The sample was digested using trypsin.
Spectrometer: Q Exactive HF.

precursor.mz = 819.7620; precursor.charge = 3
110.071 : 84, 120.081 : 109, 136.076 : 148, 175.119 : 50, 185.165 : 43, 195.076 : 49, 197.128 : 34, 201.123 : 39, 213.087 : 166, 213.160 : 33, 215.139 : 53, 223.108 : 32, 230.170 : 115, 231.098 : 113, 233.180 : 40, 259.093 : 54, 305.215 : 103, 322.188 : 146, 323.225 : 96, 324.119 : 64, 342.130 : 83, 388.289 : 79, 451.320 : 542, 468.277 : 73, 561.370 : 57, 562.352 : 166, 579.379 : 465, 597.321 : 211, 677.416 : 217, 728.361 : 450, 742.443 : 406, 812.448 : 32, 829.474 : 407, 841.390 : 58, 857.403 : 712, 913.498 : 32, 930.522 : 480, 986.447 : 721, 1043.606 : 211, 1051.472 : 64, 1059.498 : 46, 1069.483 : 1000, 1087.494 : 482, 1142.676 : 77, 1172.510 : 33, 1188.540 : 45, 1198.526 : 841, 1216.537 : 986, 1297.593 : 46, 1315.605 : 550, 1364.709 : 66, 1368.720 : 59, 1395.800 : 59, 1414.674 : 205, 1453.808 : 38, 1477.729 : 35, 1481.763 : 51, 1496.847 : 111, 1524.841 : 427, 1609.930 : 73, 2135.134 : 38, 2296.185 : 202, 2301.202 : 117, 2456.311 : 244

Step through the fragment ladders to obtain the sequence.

A neutral mass of 2456.264 Da follows from the precursor at m/z 819.7620 with charge 3+.

The y-ion series, read from the C-terminus, with a start of 19.018 (water plus a proton):
y1 451.320: +432.302 = K(+304.21)
y2 579.379: +128.059 = Q
y3 742.443: +163.064 = Y
y4 829.474: +87.031 = S
y5 930.522: +101.048 = T
y6 1043.606: +113.084 = L/I
y7 1142.676: +99.070 = V
What remains between the final y ion and the whole peptide (MH+)? 1314.60 = an unread stretch

b ions read from the N-terminal end; the starting point is a proton (1.007):
b1 468.277: +467.270 = Y with the terminal +304.21
b2 597.321: +129.044 = E
b3 728.361: +131.040 = M
b4 857.403: +129.042 = E
b5 986.447: +129.044 = E
b6 1087.494: +101.047 = T
b7 1216.537: +129.043 = E
b8 1315.605: +99.068 = V
b9 1414.674: +99.069 = V

The assignment is [TMTpro]-YEMEETEVVITSYQK[TMTpro], and calculation gives its mass as 2456.264 Da. Note that the steps do not separate L from I.

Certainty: high
Peak labels: 136.076 is imm. Y; 185.165 is VI-CO internal; 197.128 is IT-H2O internal; 213.087 is ET-H2O internal; 213.160 is VI internal; 215.139 is IT internal; 231.098 is ET internal; 259.093 is EE internal; 305.215 is whole tag; 451.320 is y1; 468.277 is b1; 561.370 is y2-H2O; 562.352 is y2-NH3; 579.379 is y2; 597.321 is b2; 728.361 is b3; 742.443 is y3; 812.448 is y4-NH3; 829.474 is y4; 857.403 is b4; 913.498 is y5-NH3; 930.522 is y5; 986.447 is b5; 1043.606 is y6; 1059.498 is a6; 1069.483 is b6-H2O; 1087.494 is b6; 1142.676 is y7; 1188.540 is a7; 1198.526 is b7-H2O; 1216.537 is b7; 1297.593 is b8-H2O; 1315.605 is b8; 1414.674 is b9